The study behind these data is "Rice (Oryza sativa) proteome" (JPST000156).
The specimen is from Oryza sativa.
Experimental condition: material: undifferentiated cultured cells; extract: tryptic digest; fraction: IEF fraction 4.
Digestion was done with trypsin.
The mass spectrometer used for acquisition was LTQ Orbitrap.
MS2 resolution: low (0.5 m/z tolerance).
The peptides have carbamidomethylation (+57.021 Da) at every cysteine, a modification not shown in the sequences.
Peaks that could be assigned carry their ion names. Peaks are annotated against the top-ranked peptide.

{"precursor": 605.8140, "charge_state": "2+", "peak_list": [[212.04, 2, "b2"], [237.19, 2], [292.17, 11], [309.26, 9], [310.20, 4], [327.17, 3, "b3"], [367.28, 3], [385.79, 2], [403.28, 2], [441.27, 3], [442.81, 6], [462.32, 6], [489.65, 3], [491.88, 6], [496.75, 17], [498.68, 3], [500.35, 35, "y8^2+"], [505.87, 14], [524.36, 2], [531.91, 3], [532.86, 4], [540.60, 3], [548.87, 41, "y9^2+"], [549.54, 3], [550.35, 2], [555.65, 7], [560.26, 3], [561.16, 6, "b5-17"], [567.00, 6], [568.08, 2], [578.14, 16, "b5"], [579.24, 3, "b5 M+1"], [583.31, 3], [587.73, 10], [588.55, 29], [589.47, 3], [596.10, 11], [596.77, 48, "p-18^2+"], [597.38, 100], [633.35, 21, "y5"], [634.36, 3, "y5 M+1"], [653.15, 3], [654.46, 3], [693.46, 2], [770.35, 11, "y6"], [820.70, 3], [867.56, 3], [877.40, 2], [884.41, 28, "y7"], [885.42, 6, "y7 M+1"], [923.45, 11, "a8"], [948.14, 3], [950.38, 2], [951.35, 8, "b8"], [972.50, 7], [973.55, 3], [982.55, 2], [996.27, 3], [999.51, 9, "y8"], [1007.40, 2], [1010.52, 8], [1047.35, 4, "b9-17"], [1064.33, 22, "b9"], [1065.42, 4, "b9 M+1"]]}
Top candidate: NPDNHPYLLK
Reliability: 0.99
PTMs: none | Elemental formula: C55H83N15O16 | Mass error: -0.6 ppm | Share of listed intensity explained: 46% | Backbone bonds with an ion: 7 of 9 | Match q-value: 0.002 | Neutral mass: 1209.613 Da | Order not fixed by the main ion series: P6-L8